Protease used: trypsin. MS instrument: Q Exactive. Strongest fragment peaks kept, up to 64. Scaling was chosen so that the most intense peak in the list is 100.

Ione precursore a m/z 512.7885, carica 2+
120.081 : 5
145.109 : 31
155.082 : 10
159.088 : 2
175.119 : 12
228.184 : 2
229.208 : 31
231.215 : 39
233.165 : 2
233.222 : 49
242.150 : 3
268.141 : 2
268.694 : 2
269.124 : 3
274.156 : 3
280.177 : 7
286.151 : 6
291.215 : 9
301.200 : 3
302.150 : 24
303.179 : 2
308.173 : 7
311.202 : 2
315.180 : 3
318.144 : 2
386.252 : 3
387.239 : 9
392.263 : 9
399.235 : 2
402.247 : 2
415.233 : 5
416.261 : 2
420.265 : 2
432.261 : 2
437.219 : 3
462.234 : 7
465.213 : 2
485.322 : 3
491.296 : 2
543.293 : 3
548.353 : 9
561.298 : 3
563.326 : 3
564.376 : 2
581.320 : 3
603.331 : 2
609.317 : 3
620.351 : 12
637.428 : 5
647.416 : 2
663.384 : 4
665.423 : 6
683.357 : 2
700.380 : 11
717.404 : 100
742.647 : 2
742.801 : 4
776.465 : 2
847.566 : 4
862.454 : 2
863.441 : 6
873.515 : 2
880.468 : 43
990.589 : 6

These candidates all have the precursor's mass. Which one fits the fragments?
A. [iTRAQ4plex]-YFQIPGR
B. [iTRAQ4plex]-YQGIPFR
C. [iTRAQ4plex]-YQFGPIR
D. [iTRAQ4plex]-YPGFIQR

It's D: [iTRAQ4plex]-YPGFIQR. b and y ions that find a matching peak: 3 for A, 3 for B, 3 for C and 8 for D.

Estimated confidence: high, 99%
What each peak is: Imm-F (120.081), whole tag (145.109), y1+ (175.119), a1+ (280.177), y2-NH3+ (286.151), int PGF (302.150), y2+ (303.179), b1+ (308.173), y3-NH3+ (399.235), int PGFI (415.233), y3+ (416.261), int PGFIQ (543.293), y4+ (563.326), a4+ (581.320), y5-NH3+ (603.331), b4+ (609.317), y5+ (620.351), y6-NH3+ (700.380), y6+ (717.404)
Likely co-fragmented peptide: [iTRAQ4plex]-FK[iTRAQ4plex]TPLDGVTK[iTRAQ4plex]/3 at m/z 513.32, with y1+ (291.215), y2+ (392.263), y4+ (548.353), b2+ (564.376), y5+ (663.384), b3+ (665.423), y6+ (776.465), y7+ (873.515), b6+ (990.589)